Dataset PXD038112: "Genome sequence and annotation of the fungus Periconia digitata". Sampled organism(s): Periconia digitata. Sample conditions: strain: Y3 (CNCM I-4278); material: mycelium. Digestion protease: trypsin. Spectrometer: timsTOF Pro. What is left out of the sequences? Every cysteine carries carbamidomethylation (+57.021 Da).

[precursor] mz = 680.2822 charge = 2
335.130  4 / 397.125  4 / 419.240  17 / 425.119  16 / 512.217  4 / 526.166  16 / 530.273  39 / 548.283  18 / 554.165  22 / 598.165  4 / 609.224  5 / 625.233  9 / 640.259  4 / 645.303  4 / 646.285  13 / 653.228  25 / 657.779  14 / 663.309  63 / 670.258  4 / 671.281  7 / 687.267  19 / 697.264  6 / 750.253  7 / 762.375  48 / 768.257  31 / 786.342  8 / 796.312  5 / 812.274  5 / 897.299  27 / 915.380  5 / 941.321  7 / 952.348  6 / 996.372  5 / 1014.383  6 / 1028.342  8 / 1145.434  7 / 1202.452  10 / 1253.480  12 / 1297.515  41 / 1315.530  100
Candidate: LTDDEVDEMIR plus an aluminium ion in place of three protons (+23.958 Da), site not determined
Est. probability: 90%
Protein: Calmodulin (PDIGIT_LOCUS7577, A0A9W4UE35)
Residues: 115-125
Species: Periconia digitata
Fragment matches:
  419.240 y3
  530.273 y4-H2O
  548.283 y4
  645.303 y5-H2O
  646.285 y5-NH3
  663.309 y5
  671.281 prec-H2O 2+
  697.264 b6
  762.375 y6
  812.274 b7
  915.380 y7
  941.321 b8
  1145.434 y9